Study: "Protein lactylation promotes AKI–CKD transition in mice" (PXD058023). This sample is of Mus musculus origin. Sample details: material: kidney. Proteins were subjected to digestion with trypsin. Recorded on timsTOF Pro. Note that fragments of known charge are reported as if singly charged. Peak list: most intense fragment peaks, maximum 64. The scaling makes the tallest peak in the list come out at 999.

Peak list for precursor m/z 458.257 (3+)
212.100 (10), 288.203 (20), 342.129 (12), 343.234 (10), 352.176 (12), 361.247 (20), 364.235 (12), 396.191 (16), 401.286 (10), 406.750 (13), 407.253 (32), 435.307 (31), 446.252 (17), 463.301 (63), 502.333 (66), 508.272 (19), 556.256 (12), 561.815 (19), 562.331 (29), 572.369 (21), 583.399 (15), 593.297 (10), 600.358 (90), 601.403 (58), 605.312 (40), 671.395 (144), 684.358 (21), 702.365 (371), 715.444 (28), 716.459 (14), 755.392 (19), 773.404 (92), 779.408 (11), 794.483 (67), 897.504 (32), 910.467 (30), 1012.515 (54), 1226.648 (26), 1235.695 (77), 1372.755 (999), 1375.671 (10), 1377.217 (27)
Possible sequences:
  HLLVHAPEDK[hydroxyisobutyryl]K 90%
Modified residues: hydroxyisobutyrylation on K10
Species: Mus musculus
Annotation: 361.25 [y2] | 605.31 [y4] | 702.37 [y5] | 773.40 [y6] | 910.47 [y7] | 561.82 [y9^2] | 1235.70 [y10] | 364.24 [b3] | 463.30 [b4] | 600.36 [b5] | 671.40 [b6] | 897.50 [b8] | 1012.52 [b9] | 1226.65 [b10] | 343.23 [y2-H2O] | 684.36 [y5-H2O] | 755.39 [y6-H2O] | 435.31 [a4] | 572.37 [a5] | 1372.76 [parent] | 342.13 [internal-PED] | 556.26 [internal-PEDK[hydroxyisobutyryl]]